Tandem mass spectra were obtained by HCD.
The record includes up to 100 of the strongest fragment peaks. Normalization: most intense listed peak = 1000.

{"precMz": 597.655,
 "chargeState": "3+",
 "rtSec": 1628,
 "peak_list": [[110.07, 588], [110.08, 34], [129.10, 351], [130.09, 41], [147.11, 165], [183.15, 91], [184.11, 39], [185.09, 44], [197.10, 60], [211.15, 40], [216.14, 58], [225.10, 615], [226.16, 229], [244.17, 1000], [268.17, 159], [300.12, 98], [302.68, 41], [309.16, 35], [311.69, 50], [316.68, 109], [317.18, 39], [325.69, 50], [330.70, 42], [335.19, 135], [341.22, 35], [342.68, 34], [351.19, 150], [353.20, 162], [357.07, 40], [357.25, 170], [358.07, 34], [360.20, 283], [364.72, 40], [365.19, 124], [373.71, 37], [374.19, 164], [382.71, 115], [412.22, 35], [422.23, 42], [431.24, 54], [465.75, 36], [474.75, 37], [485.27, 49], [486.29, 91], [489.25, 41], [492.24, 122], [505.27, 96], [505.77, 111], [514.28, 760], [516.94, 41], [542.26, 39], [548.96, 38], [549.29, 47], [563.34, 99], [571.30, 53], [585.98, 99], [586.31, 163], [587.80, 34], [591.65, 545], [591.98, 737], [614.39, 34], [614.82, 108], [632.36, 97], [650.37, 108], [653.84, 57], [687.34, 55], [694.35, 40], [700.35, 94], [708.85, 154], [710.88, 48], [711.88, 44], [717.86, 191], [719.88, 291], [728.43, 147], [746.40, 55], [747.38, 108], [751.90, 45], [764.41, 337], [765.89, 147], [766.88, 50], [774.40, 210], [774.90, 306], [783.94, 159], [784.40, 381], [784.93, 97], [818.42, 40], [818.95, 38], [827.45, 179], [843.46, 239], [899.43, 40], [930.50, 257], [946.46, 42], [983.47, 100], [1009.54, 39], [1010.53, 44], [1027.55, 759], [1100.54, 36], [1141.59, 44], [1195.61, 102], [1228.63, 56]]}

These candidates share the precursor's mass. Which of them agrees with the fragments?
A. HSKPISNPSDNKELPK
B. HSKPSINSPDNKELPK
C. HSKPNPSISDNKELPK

A = HSKPISNPSDNKELPK. Per candidate, the matched b and y ions number 31 for A, 25 for B and 20 for C.

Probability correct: 99%
Interpreted peaks: 147.11 is y1, 244.17 is y2, 357.25 is y3, 486.29 is y4, 614.39 is y5, 728.43 is y6, 364.72 is y6²⁺, 843.46 is y7, 422.23 is y7²⁺, 930.50 is y8, 465.75 is y8²⁺, 1027.55 is y9, 514.28 is y9²⁺, 1141.59 is y10, 571.30 is y10²⁺, 1228.63 is y11, 614.82 is y11²⁺, 719.88 is y13²⁺, 783.94 is y14²⁺, 827.45 is y15²⁺, 225.10 is b2, 353.20 is b3, 563.34 is b5, 650.37 is b6, 325.69 is b6²⁺, 764.41 is b7, 382.71 is b7²⁺, 431.24 is b8²⁺, 474.75 is b9²⁺, 717.86 is b13²⁺, 774.40 is b14²⁺, 129.10 is y1-H2O, 130.09 is y1-NH3, 226.16 is y2-H2O, 1009.54 is y9-H2O, 1010.53 is y9-NH3, 505.27 is y9-H2O²⁺, 505.77 is y9-NH3²⁺, 710.88 is y13-H2O²⁺, 335.19 is b3-H2O, 632.36 is b6-H2O, 316.68 is b6-H2O²⁺, 317.18 is b6-NH3²⁺, 746.40 is b7-H2O, 747.38 is b7-NH3, 373.71 is b7-H2O²⁺, 374.19 is b7-NH3²⁺, 708.85 is b13-H2O²⁺, 765.89 is b14-NH3²⁺, 197.10 is a2, 591.65 is precursor-H2O³⁺, 591.98 is precursor-NH3³⁺, 183.15 is int. PI-CO, 185.09 is int. PS, 211.15 is int. PI, 216.14 is int. SK, 300.12 is int. PSD, 412.22 is int. PISN, 485.27 is int. NKEL, 542.26 is int. PSDNK, 110.07 is imm H, 774.90 is b14²⁺ 13C